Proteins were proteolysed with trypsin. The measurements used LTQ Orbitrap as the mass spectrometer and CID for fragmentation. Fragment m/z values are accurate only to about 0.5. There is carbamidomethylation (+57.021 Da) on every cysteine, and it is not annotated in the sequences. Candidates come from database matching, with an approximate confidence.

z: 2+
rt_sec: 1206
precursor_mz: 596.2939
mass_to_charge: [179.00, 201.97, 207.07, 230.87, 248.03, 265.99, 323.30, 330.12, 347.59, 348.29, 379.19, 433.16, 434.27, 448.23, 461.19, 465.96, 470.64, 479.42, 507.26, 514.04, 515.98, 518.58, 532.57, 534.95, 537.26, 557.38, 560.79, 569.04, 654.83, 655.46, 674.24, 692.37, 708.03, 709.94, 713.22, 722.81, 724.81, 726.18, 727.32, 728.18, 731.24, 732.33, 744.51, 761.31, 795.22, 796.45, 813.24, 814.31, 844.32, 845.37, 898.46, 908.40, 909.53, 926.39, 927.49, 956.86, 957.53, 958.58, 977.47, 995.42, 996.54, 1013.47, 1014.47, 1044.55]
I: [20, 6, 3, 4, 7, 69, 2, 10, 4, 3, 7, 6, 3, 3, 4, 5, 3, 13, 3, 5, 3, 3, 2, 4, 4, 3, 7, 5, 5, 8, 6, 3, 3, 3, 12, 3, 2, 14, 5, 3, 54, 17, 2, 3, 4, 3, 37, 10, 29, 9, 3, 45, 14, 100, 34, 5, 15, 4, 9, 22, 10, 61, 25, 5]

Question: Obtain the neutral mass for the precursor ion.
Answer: 1190.573 Da, which is the difference m/z − 1.00728 multiplied by 2.

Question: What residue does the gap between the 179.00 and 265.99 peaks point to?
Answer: The spacing comes out at 86.99. That corresponds to serine (S), residue mass 87.03.

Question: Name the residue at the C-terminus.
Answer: C, cysteine.

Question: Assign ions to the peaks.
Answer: 926.39 = b9; 265.99 = y2; 1013.47 = b10; 731.24 = y7; 908.40 = b9-H2O; 813.24 = b8; 927.49 = b9 isotope; 844.32 = y8; 1014.47 = b10 isotope; 995.42 = b10-H2O; 179.00 = y1; 732.33 = y7 isotope; 957.53 = y9; 909.53 = b9-H2O isotope; 726.18 = b7; 479.42 = y9^2; 713.22 = y7-H2O; 996.54 = b10-H2O isotope; 330.12 = b3-H2O; 814.31 = b8 isotope; 845.37 = y8 isotope; 248.03 = y2-H2O; 379.19 = y3; 433.16 = a4; 674.24 = y6; 1044.55 = y10; 727.32 = b7 isotope; 461.19 = b4; 958.58 = y9 isotope; 537.26 = y5; 207.07 = a2; 898.46 = a9

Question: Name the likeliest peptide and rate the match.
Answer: FSLLGHASISC - 0.99